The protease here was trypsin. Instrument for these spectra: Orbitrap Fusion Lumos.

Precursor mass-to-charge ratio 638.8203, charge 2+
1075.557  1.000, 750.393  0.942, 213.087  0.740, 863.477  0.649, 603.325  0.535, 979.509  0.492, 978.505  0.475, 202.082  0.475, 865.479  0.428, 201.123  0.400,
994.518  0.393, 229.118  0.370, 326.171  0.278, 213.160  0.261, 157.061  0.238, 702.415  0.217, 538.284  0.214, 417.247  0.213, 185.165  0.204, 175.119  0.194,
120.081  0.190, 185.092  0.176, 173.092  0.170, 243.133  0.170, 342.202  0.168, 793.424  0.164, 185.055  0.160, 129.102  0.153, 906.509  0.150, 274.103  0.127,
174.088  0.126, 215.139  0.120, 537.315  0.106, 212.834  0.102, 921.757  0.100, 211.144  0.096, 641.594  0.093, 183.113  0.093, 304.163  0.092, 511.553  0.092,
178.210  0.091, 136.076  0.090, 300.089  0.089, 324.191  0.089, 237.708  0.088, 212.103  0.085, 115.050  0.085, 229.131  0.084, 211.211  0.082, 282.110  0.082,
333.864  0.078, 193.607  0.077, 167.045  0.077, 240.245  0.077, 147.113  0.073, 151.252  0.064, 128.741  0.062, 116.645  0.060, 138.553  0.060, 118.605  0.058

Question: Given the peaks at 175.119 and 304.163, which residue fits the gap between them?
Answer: The match is glutamate (E): gap 129.044, residue mass 129.043.

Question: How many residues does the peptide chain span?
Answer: 10 residues.

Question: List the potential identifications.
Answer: SNPDIFWIER
Probability correct: 0.99
Close rivals: none

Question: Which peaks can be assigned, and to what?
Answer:
Imm-F: 120.08
a2: 174.09
y1: 175.12
b2-NH3: 185.06
int. PD-CO: 185.09
int. DI-CO: 201.12
b2: 202.08
int. NP: 212.10
int. PD: 213.09
int. IE-CO: 215.14
int. DI: 229.12
int. IE: 243.13
b3-NH3: 282.11
y2: 304.16
int. PDI: 326.17
y3: 417.25
y8(2+): 538.28
y4: 603.33
y5: 750.39
y6: 863.48
y7: 978.51
y7+i: 979.51
y8: 1075.56

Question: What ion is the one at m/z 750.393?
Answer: m/z 750.393 represents y5, namely the last 5 residues (FWIER), charge 1+.